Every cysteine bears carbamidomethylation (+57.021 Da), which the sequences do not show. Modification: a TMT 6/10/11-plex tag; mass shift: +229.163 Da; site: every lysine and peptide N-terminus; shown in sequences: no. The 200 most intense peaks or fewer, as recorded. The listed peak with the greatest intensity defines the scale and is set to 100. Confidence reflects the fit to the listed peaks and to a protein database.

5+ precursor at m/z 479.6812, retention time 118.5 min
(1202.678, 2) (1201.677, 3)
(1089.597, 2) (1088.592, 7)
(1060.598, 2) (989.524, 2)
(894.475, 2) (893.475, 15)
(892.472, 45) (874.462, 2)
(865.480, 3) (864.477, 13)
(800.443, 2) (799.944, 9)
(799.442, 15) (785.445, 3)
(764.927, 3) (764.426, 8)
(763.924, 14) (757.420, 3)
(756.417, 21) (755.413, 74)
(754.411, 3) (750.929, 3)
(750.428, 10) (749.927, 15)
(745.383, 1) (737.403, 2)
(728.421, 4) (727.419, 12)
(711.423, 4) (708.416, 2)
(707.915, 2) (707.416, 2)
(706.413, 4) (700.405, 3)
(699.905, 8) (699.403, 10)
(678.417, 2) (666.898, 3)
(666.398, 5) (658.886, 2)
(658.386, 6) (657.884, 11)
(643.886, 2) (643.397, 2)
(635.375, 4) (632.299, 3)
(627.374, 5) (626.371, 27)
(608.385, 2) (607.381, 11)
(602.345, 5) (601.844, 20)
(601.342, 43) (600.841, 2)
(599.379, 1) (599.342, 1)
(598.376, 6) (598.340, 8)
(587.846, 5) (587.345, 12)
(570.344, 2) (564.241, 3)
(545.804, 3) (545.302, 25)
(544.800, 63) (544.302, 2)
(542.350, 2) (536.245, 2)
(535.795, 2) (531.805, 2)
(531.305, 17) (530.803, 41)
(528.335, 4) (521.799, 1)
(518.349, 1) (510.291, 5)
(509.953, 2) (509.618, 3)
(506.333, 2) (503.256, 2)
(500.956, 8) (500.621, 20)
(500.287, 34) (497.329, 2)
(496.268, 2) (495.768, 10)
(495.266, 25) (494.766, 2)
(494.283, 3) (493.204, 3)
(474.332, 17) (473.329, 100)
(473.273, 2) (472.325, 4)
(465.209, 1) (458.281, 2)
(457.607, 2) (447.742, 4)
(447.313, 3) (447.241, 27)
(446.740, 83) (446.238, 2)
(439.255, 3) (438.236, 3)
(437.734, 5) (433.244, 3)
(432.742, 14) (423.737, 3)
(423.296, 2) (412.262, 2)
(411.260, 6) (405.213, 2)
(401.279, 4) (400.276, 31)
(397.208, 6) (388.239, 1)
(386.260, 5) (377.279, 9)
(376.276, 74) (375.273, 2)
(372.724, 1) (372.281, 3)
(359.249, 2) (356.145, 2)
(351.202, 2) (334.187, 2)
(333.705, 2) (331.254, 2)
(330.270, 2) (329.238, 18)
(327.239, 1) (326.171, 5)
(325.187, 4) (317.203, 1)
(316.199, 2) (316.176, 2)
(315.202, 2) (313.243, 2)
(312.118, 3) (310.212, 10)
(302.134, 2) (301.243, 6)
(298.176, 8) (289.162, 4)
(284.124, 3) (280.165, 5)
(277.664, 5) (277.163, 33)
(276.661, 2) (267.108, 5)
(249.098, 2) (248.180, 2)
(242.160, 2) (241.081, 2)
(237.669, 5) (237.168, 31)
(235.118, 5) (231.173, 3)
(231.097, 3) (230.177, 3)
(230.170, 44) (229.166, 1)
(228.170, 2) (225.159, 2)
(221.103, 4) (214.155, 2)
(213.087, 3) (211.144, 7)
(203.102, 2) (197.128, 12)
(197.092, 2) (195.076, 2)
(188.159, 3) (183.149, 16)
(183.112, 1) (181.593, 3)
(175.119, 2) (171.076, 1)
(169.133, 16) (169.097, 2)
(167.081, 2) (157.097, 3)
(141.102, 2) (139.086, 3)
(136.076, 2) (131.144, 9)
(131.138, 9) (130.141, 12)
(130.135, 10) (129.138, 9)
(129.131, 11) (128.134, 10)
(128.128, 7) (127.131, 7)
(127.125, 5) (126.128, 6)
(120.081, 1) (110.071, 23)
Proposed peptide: VAPEEHPVLLT[Dehydrated]EAPLNPK, probability 0.85
Monoisotopic mass: 2393.3724 Da; Mass error: -1.2 ppm; Bond coverage: 15 of 17
Marked peaks: 473.329 [y2], 446.740 [b6++], 376.276 [y1], 755.413 [b5], 544.800 [b8++], 892.472 [b6], 230.170 [tag ion], 601.342 [b9++], 237.168 [y2++], 400.276 [b2], 626.371 [b4], 447.241 [b6++ M+1], 495.266 [b7++], 545.302 [b8++ M+1], 110.071 [immonium H], 756.417 [b5 M+1], 601.844 [b9++ M+1], 329.238 [b1], 474.332 [y2 M+1], 169.133 [int. PV-CO], 183.149 [int. PL-CO], 799.442 [b13++], 893.475 [b6 M+1], 763.924 [b12++], 864.477 [a6], 727.419 [a5], 197.128 [int. PV], 130.141 [reporter], 129.131 [reporter], 657.884 [b10++], 128.134 [reporter], 130.135 [reporter], 495.768 [b7++ M+1], 699.403 [b11++], 310.212 [int. PVL], 799.944 [b13++ M+1], 129.138 [reporter], 131.138 [reporter], 131.144 [reporter], 377.279 [y1 M+1], 764.426 [b12++ M+1], 699.905 [b11++ M+1], 128.128 [reporter], 127.131 [reporter], 1088.592 [b8], 211.144 [int. PL], 126.128 [reporter], 301.243 [a1], 397.208 [int. LT[Dehydrated]EA], 658.386 [b10++ M+1], 598.376 [a4], 237.669 [y2++ M+1], 127.125 [reporter], 627.374 [b4 M+1], 437.734 [b6-H2O++], 602.345 [b9++ M+2], 326.171 [int. LT[Dehydrated]E], 235.118 [int. HP], 267.108 [int. EH], 325.187 [int. PLN], 635.375 [int. PVLLT[Dehydrated]E], 401.279 [b2 M+1], 447.742 [b6++ M+2], 728.421 [a5 M+1], 865.480 [a6 M+1], 438.236 [b6-H2O++ M+1], 545.804 [b8++ M+2], 231.173 [tag ion M+1], 1201.677 [b9], 764.927 [b12++ M+2], 757.420 [b5 M+2], 493.204 [int. PEEH], 372.281 [a2], 700.405 [b11++ M+2], 213.087 [int. T[Dehydrated]E], 284.124 [int. T[Dehydrated]EA], 439.255 [int. LLT[Dehydrated]E], 506.333 [int. PVLLT[Dehydrated]], 1060.598 [a8], 249.098 [int. EH-H2O], 169.097 [int. AP], 737.403 [b5-H2O], 195.076 [int. T[Dehydrated]E-H2O], 800.443 [b13++ M+2], 894.475 [b6 M+2], 359.249 [y1-NH3], 874.462 [b6-H2O], 1089.597 [b8 M+1], 356.145 [int. PEE], 535.795 [b8-H2O++], 570.344 [y3-NH3], 334.187 [int. HPV], 1202.678 [b9 M+1], 496.268 [b7++ M+2], 423.296 [int. PVLL], 141.102 [int. AP-CO], 989.524 [b7], 497.329 [b3], 658.886 [b10++ M+2], 599.379 [a4 M+1]

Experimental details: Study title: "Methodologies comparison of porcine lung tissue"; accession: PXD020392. Sampled organism(s): Sus scrofa domesticus. Sample details: material: lung tissue; tmt mix: control and hydrogen sulfide inhalation lung samples; fraction: fraction 4. Protease: trypsin. Instrument = Orbitrap Fusion Lumos; fragmentation = HCD.